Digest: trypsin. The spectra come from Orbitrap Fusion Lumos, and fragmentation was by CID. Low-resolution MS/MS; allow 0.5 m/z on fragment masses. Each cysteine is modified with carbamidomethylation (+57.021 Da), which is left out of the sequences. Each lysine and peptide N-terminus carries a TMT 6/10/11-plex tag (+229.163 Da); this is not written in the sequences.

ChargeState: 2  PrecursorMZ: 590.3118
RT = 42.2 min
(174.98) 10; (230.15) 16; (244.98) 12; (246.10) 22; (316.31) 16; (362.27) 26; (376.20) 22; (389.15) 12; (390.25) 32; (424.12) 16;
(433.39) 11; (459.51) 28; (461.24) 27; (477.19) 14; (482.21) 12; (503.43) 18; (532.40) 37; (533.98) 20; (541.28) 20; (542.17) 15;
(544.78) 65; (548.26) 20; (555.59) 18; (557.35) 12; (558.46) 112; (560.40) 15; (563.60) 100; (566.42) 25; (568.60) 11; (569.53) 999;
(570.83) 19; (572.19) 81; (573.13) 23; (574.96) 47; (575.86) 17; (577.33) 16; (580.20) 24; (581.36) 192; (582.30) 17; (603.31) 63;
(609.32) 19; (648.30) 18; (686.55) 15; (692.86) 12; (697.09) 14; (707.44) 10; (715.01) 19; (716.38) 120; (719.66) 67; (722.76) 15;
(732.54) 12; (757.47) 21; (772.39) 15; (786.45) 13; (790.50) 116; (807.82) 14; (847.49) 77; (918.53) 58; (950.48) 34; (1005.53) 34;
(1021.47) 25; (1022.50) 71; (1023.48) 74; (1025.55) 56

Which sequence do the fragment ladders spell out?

Precursor (2+) at m/z 590.3118: neutral mass 1178.609 Da.

b ladder as read from the N-terminus, with a proton (1.007) as the base:
b1 390.25: +389.24 = C(+57.02) with the terminal +229.16
b2 461.24: +70.99 = A
b3 532.40: +71.16 = A
b4 603.31: +70.91 = A
b5 716.38: +113.07 = L/I
b6 847.49: +131.11 = M
b7 918.53: +71.04 = A
b8 1005.53: +87.00 = S
Between the last b ion and the whole peptide (MH+ - H2O): 156.08 = R

Match = CAAALMASR, mass (calc.) = 1178.610 Da. The masses do not tell L from I, so that choice is not read from the ladders.

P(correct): 99%
Assignments: 362.27: a(1), 390.25: b(1), 461.24: b(2), 532.40: b(3), 581.36: p-H2O^2+, 603.31: b(4), 716.38: b(5), 790.50: y(8), 847.49: b(6), 918.53: b(7), 1005.53: b(8)